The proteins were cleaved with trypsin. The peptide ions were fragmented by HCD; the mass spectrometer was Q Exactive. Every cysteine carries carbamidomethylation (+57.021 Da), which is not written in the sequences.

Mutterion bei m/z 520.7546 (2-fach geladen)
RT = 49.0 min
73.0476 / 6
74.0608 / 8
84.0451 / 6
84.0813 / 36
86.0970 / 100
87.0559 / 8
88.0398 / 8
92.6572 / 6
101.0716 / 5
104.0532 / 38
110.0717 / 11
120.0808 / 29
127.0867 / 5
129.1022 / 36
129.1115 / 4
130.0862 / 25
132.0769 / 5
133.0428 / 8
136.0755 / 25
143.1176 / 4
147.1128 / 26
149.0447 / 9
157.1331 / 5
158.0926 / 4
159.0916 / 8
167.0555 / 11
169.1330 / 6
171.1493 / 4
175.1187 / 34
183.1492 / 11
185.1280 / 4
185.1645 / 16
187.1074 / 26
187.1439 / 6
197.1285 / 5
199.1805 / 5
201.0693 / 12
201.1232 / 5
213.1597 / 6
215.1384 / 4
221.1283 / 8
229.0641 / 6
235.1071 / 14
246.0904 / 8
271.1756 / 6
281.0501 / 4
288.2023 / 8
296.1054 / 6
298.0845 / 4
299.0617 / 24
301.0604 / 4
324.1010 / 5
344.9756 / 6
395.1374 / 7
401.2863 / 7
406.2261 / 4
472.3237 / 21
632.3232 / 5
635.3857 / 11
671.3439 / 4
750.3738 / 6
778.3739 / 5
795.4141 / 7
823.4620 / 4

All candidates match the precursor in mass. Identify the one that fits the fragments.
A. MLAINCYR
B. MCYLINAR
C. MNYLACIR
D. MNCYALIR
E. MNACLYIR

Answer: D

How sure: near certain
Labelled peaks: 175.1187 y(1), 288.2023 y(2), 401.2863 y(3), 472.3237 y(4), 635.3857 y(5), 795.4141 y(6), 246.0904 b(2), 158.0926 y(1)-NH3, 271.1756 y(2)-NH3, 229.0641 b(2)-NH3, 395.1374 internal CYA, 86.0970 immonium L/I, 87.0559 immonium N, 104.0532 immonium M, 133.0428 immonium C(cam), 136.0755 immonium Y